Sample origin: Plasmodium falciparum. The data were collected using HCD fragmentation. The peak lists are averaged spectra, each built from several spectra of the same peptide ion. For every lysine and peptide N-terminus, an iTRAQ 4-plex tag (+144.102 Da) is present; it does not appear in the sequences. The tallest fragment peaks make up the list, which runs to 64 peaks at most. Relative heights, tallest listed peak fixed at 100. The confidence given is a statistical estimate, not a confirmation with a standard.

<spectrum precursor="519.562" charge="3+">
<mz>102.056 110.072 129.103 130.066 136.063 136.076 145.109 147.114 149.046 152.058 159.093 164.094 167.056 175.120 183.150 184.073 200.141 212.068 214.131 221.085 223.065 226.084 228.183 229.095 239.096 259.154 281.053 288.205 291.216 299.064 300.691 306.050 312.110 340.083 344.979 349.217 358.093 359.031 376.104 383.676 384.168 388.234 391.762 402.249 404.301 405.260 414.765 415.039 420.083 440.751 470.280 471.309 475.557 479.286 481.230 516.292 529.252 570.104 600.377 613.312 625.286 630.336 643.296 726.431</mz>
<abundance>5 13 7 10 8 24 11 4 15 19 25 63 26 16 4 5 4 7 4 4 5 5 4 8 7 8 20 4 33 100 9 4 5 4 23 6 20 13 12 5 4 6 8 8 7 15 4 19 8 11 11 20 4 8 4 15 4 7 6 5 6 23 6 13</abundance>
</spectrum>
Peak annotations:
  145.109 tag ion
  159.093 immonium W
  175.120 y1
  259.154 b1
  288.205 y2
  402.249 y3
  516.292 y4
  529.252 b4-H3PO4
  613.312 y5-NH3
  630.336 y5
  643.296 b5-H3PO4
Candidate sequences:
- NS(+79.97)SNNWNNNIR | 0.55
- NSS(+79.97)NNWNNNIR | 0.35